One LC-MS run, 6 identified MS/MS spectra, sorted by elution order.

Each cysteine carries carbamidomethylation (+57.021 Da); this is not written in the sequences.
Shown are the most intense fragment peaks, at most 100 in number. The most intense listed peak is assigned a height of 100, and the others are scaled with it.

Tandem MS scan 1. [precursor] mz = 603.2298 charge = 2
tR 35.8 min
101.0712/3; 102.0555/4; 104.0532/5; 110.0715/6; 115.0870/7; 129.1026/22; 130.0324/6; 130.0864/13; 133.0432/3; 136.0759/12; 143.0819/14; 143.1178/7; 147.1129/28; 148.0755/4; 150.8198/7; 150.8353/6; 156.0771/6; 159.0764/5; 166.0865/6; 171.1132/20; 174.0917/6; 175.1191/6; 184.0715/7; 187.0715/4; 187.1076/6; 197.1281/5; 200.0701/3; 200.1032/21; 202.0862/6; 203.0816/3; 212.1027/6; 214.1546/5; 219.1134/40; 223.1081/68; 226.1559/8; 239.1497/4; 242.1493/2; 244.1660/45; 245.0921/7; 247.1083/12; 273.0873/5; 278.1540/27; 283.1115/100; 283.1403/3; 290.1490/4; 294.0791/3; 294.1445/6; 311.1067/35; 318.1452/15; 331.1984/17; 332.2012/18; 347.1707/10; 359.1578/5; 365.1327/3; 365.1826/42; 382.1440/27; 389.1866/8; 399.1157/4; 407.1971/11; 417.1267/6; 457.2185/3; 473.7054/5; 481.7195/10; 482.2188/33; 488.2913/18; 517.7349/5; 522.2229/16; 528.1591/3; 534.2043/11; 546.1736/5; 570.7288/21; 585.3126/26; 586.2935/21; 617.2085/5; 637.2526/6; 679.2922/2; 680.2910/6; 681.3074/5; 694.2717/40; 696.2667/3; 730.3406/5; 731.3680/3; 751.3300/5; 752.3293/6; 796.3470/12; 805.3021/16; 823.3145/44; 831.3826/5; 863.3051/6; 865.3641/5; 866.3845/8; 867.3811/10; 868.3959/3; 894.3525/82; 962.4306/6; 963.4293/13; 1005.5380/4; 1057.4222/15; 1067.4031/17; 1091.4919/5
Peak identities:
m/z 147.11: y1 +K
m/z 278.15: y2 +M
m/z 407.20: y3 +E
m/z 522.22: y4 +D
m/z 637.25: y5 +D
m/z 694.27: y6 +G
m/z 823.31: y7 +E
m/z 894.35: y8 +A
m/z 1057.42: y9 +Y
m/z 311.11: b2 +M[Oxidation]Y
m/z 382.14: b3 +A
m/z 129.10: y1-H2O
m/z 130.09: y1-NH3
m/z 389.19: y3-H2O
m/z 805.30: y7-H2O
m/z 247.11: b2-CH4SO
m/z 318.15: b3-CH4SO
m/z 863.31: b8-CH4SO
m/z 283.11: a2
m/z 570.73: parent-CH4SO²⁺
m/z 417.13: internal EGDD
m/z 102.06: immonium E
m/z 104.05: immonium M
m/z 136.08: immonium Y
Proposed sequence: M[Oxidation]YAEGDDEMK isolated at M+1 99%
Modified residues: oxidation on M1
Formula: C48H73N11O21S2
Intensity explained: 44%
Observed mass: 1204.445 Da (M+1 peak)

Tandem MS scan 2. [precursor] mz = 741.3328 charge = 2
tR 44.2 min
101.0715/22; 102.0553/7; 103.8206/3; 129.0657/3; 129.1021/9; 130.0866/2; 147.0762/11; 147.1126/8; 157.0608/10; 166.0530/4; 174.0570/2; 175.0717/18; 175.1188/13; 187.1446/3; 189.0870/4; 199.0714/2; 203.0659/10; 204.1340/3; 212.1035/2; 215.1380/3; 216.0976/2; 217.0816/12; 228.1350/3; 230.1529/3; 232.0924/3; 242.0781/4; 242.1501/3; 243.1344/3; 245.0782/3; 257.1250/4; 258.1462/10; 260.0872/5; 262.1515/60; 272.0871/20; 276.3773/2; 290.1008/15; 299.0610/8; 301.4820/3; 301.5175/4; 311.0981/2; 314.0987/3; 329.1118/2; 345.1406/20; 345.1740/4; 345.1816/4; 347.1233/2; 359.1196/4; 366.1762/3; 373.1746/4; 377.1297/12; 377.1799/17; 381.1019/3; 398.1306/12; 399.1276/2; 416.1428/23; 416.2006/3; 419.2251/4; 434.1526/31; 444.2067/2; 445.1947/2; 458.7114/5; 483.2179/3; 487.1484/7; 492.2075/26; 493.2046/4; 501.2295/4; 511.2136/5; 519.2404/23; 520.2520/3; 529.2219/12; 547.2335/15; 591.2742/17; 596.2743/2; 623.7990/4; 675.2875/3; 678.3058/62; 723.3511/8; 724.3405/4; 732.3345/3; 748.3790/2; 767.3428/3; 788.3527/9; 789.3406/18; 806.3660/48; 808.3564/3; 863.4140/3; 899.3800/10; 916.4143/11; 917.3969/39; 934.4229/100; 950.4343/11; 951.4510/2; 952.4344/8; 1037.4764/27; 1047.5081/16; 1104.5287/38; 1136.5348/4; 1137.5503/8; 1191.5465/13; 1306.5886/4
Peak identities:
m/z 175.12: y1 +R
m/z 262.15: y2 +S
m/z 377.18: y3 +D
m/z 492.21: y4 +D
m/z 591.27: y5 +V
m/z 678.31: y6 +S
m/z 806.37: y7 +Q
m/z 934.42: y8 +Q
m/z 1047.51: y9 +I
m/z 1104.53: y10 +G
m/z 1306.59: y12 +DS
m/z 175.07: b2 +SS
m/z 290.10: b3 +D
m/z 377.13: b4 +S
m/z 434.15: b5 +G
m/z 547.23: b6 +I
m/z 788.35: y7-H2O
m/z 789.34: y7-NH3
m/z 916.41: y8-H2O
m/z 917.40: y8-NH3
m/z 458.71: y8-H2O²⁺
m/z 157.06: b2-H2O
m/z 272.09: b3-H2O
m/z 359.12: b4-H2O
m/z 416.14: b5-H2O
m/z 529.22: b6-H2O
m/z 147.08: a2
m/z 519.24: a6
m/z 203.07: internal SD
m/z 216.10: internal QS
m/z 242.08: internal DSG-H2O
m/z 242.15: internal IQ
m/z 257.13: internal QQ
m/z 258.15: internal SGI
m/z 260.09: internal DSG
m/z 373.17: internal DSGI
m/z 101.07: immonium Q
Proposed sequence: SSDSGIQQSVDDSR isolated at M+1 99%
Modified residues: none
Formula: C56H93N19O28
Intensity explained: 70%
Observed mass: 1480.651 Da (M+1 peak)

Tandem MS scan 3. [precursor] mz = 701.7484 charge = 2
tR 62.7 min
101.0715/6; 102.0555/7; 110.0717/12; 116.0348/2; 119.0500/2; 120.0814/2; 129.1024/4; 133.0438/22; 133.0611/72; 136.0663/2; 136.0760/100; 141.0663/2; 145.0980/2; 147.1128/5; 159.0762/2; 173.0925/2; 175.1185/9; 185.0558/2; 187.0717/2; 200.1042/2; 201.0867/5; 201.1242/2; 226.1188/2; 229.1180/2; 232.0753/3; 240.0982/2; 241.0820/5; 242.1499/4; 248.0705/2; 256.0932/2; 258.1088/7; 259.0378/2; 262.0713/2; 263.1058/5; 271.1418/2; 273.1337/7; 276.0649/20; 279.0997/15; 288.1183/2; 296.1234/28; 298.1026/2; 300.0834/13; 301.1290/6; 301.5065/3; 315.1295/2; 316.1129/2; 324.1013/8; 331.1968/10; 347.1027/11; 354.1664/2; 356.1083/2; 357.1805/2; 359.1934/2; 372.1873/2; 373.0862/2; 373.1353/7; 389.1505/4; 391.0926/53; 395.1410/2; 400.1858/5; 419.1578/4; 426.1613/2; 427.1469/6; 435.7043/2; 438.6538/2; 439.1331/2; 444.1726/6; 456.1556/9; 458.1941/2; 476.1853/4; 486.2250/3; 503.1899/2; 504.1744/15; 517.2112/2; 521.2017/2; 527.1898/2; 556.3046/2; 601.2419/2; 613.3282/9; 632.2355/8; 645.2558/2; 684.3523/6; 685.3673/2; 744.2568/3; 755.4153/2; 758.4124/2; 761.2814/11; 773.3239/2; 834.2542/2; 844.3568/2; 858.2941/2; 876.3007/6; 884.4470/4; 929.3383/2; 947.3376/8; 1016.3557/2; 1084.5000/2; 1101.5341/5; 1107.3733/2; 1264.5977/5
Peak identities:
m/z 133.06: y1 +N
m/z 296.12: y2 +Y
m/z 456.16: y3 +C
m/z 527.19: y4 +A
m/z 276.06: b2 +DC
m/z 391.09: b3 +D
m/z 504.17: b4 +L
m/z 632.24: b5 +Q
m/z 761.28: b6 +E
m/z 876.30: b7 +D
m/z 947.34: b8 +A
m/z 1107.37: b9 +C
m/z 116.03: y1-NH3
m/z 279.10: y2-NH3
m/z 439.13: y3-NH3
m/z 373.09: b3-H2O
m/z 744.26: b6-NH3
m/z 858.29: b7-H2O
m/z 929.34: b8-H2O
m/z 248.07: a2
m/z 159.08: internal DA-CO
m/z 187.07: internal DA
m/z 201.12: internal DL-CO
m/z 229.12: internal DL
m/z 232.08: internal AC
m/z 240.10: internal QE-H2O
m/z 242.15: internal LQ
m/z 258.11: internal QE
m/z 298.10: internal EDA-H2O
m/z 316.11: internal EDA
m/z 324.10: internal CY
m/z 347.10: internal DAC
m/z 373.14: internal QED
m/z 389.15: internal CDL
m/z 395.14: internal ACY
m/z 444.17: internal QEDA
m/z 517.21: internal CDLQ
m/z 101.07: immonium Q
m/z 102.06: immonium E
m/z 133.04: immonium C(cam)
m/z 136.08: immonium Y
Proposed sequence: DCDLQEDACYN 99%
Modified residues: only the fixed ones
Formula: C54H79N15O25S2
Intensity explained: 70%
Observed mass: 1401.482 Da

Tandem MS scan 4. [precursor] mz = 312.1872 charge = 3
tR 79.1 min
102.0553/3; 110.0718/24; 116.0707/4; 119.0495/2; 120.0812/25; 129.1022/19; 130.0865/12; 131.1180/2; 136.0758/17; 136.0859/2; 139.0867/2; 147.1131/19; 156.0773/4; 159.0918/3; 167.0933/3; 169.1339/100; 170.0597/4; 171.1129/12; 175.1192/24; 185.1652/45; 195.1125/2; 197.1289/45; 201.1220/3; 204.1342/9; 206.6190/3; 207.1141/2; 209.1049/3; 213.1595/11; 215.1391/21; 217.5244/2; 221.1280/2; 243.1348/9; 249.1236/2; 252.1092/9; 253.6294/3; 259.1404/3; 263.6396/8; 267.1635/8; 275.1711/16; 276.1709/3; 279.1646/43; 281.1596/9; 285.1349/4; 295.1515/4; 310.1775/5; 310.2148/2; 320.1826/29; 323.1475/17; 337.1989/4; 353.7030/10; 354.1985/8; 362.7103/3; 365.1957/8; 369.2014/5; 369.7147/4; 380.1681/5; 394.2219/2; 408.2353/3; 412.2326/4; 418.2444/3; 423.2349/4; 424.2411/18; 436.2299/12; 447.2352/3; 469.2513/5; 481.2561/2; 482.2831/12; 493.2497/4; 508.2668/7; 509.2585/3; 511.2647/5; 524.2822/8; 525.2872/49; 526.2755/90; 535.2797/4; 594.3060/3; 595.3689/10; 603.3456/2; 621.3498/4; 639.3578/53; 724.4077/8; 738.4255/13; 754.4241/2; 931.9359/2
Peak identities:
m/z 147.11: y1 +K
m/z 204.13: y2 +G
m/z 275.17: y3 +A
m/z 412.23: y4 +H
m/z 206.62: y4²⁺
m/z 469.25: y5 +G
m/z 526.28: y6 +G
m/z 263.64: y6²⁺
m/z 639.36: y7 +I
m/z 320.18: y7²⁺
m/z 738.43: y8 +V
m/z 369.71: y8²⁺
m/z 418.24: y9²⁺ +P
m/z 279.16: y9³⁺
m/z 197.13: b2 +VP
m/z 129.10: y1-H2O
m/z 130.09: y1-NH3
m/z 394.22: y4-H2O
m/z 169.13: a2
m/z 171.11: internal IG
m/z 185.17: internal VI-CO
m/z 209.10: internal HA
m/z 213.16: internal VI
m/z 252.11: internal GGH
m/z 310.21: internal PVI
m/z 323.15: internal GGHA
m/z 365.20: internal IGGH
m/z 110.07: immonium H
Proposed sequence: VPVIGGHAGK 99%
Modified residues: none
Formula: C42H71N13O11
Intensity explained: 62%
Observed mass: 933.540 Da

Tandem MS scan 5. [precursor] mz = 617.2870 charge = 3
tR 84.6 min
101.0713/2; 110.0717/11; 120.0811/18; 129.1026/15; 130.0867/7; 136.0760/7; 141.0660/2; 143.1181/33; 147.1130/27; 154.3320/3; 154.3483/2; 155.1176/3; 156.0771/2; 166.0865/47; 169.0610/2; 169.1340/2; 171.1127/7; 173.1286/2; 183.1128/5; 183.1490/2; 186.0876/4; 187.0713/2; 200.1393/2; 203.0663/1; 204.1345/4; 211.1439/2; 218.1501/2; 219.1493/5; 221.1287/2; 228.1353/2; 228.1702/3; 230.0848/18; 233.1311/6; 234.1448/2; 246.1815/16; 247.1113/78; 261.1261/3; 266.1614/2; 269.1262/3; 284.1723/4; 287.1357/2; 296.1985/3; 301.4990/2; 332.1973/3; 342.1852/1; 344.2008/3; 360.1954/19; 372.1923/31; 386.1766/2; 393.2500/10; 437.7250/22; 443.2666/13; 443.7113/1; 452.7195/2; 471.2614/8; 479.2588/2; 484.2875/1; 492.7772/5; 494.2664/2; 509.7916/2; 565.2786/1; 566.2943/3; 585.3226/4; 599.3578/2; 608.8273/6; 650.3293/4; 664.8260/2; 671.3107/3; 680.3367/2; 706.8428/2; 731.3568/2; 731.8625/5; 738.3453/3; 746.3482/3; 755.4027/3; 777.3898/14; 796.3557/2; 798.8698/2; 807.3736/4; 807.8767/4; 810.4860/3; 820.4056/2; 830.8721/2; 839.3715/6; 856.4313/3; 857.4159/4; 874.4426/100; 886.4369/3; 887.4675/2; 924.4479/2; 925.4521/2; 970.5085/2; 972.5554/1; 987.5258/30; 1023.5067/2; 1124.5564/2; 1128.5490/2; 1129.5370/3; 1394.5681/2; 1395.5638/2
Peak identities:
m/z 147.11: y1 +K
m/z 284.17: y2 +H
m/z 755.40: y6
m/z 886.44: y7 +M
m/z 1023.51: y8 +H
m/z 1124.56: y9 +T
m/z 664.83: y11²⁺ +GF
m/z 738.35: y12²⁺ +M[Oxidation]
m/z 839.37: y14²⁺ +SD
m/z 171.11: b2 +GI
m/z 129.10: y1-H2O
m/z 130.09: y1-NH3
m/z 266.16: y2-H2O
m/z 807.37: y14-CH4SO²⁺
m/z 143.12: a2
m/z 101.07: immonium Q
m/z 110.07: immonium H
m/z 120.08: immonium F
m/z 807.88: y14-CH4SO²⁺ iso1
Proposed sequence: GISDM[Oxidation]GFTHMTEIQHK isolated at M+2 95%
Modified residues: oxidation on M5
Formula: C78H122N22O26S2
Intensity explained: 21%
Observed mass: 1848.839 Da (M+2 peak)

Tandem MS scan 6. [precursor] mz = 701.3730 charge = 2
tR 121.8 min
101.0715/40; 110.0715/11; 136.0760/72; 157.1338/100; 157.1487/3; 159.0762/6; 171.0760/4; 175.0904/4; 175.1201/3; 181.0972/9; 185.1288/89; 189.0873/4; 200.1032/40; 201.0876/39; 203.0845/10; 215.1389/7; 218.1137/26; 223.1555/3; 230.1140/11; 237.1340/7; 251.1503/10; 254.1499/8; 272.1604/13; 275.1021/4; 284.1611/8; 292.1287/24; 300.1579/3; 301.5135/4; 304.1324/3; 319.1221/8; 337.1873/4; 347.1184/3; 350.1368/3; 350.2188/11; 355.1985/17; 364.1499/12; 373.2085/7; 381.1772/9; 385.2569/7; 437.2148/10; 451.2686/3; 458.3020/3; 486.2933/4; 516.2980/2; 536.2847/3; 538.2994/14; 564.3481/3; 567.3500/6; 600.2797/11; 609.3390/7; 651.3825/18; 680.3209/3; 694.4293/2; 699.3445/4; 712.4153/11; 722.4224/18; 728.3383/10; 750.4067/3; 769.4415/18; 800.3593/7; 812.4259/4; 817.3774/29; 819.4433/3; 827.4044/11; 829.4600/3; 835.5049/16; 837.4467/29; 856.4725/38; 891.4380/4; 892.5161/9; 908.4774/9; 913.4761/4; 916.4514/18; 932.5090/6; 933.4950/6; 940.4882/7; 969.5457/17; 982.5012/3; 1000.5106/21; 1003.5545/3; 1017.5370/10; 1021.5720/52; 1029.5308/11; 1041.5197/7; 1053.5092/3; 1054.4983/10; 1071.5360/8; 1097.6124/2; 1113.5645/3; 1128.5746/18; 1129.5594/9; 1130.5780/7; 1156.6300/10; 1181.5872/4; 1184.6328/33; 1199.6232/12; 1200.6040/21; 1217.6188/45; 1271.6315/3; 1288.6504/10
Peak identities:
m/z 218.11: y2 +QA
m/z 381.18: y3 +Y
m/z 680.32: y6 +LGE
m/z 817.38: y7 +H
m/z 916.45: y8 +V
m/z 1029.53: y9 +L
m/z 1130.58: y10 +T
m/z 1217.62: y11 +S
m/z 1288.65: y12 +A
m/z 185.13: b2 +LA
m/z 272.16: b3 +S
m/z 373.21: b4 +T
m/z 486.29: b5 +L
m/z 722.42: b7 +VH
m/z 835.50: b8 +L
m/z 892.52: b9 +G
m/z 1021.57: b10 +E
m/z 1184.63: b11 +Y
m/z 200.10: y2-H2O
m/z 201.09: y2-NH3
m/z 364.15: y3-NH3
m/z 800.36: y7-NH3
m/z 1113.56: y10-NH3
m/z 1271.63: y12-NH3
m/z 254.15: b3-H2O
m/z 355.20: b4-H2O
m/z 567.35: b6-H2O
m/z 1003.55: b10-H2O
m/z 157.13: a2
m/z 694.43: a7
m/z 1156.63: a11
m/z 159.08: internal AS
m/z 171.08: internal ST-H2O
m/z 189.09: internal ST
m/z 215.14: internal TL
m/z 223.16: internal HL-CO
m/z 237.13: internal VH
m/z 251.15: internal HL
m/z 292.13: internal YQ
m/z 300.16: internal LGE
m/z 350.14: internal GEY
m/z 350.22: internal LVH
m/z 437.21: internal HLGE
m/z 451.27: internal TLVH
m/z 101.07: immonium Q
m/z 110.07: immonium H
m/z 136.08: immonium Y
Proposed sequence: LASTLVHLGEYQA 99%
Modified residues: none
Formula: C63H100N16O20
Intensity explained: 66%
Observed mass: 1400.731 Da

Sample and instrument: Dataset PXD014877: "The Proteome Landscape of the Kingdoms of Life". The sample: organism: Gallus gallus; fraction: high-pH fraction 7. Protease: trypsin. Instrument used: Q Exactive. Fragmentation used: HCD.